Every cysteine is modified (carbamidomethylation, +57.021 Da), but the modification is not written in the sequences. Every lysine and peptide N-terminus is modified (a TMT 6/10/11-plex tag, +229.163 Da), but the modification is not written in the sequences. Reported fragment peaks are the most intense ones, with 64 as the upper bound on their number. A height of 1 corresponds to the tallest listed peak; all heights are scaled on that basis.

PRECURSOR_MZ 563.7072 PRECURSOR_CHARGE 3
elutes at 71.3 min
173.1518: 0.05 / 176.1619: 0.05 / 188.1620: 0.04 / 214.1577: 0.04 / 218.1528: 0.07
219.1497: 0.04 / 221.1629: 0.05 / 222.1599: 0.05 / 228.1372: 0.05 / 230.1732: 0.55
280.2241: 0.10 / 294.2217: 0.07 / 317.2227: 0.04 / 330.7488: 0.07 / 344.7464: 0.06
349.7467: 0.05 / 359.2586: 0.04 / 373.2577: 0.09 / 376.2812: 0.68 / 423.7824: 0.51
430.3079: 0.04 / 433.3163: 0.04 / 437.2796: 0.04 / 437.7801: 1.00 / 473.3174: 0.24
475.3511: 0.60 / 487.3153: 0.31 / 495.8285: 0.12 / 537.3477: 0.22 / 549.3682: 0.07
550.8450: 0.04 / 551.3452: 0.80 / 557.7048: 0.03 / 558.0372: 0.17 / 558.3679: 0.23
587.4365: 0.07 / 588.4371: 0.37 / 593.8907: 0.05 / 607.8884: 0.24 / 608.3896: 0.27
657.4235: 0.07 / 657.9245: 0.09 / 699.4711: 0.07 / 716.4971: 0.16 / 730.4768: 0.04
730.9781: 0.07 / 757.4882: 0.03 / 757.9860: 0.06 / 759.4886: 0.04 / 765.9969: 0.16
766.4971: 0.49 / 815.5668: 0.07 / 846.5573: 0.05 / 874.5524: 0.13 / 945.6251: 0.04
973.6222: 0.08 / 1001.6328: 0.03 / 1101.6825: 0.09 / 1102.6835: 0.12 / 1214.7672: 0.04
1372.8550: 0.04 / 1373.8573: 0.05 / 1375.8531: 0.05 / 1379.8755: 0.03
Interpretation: KTGEVQLVK
Estimated confidence: very high
Other possibilities: none
Modified residues: only the fixed ones; Elemental formula: C68[13C]12H140N15[15N]3O20; Calculated mass: 1688.0805 Da; Precursor mass error: +11.4 ppm; Intensity explained: 69%; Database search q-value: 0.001; Protein: Proline--tRNA ligase (proS, B8FR28); Taxon: Desulfitobacterium hafniense
Identified fragments: 228.1372 [int VQ]; 230.1732 [intact tag]; 294.2217 [b1++]; 344.7464 [b2++]; 359.2586 [y1-NH3+]; 373.2577 [b3++]; 376.2812 [y1+]; 437.7801 [b4++]; 475.3511 [y2+]; 487.3153 [b5++]; 551.3452 [b6++]; 557.7048 [prec-H2O+++]; 558.0372 [prec-NH3+++]; 558.3679 [prec-NH3+++ M+1]; 587.4365 [b1+]; 588.4371 [y3+]; 607.8884 [b7++]; 608.3896 [b7++ M+1]; 657.4235 [b8++]; 657.9245 [b8++ M+1]; 699.4711 [y4-NH3+]; 716.4971 [y4+]; 815.5668 [y5+]; 846.5573 [a4+]; 874.5524 [b4+]; 945.6251 [a5+]; 973.6222 [b5+]; 1001.6328 [y7+]; 1101.6825 [b6+]; 1102.6835 [y8+]; 1214.7672 [b7+]

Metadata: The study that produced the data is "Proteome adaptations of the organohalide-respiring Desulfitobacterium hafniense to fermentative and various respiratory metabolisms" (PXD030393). Sample origin: Desulfitobacterium hafniense DCB-2. Recorded for this sample: strain: DCB-2; material: cells; extract: OFF-Gel peptide fraction; fraction: 11. Proteolytic enzyme: trypsin. Instrument: Orbitrap Fusion Lumos, HCD.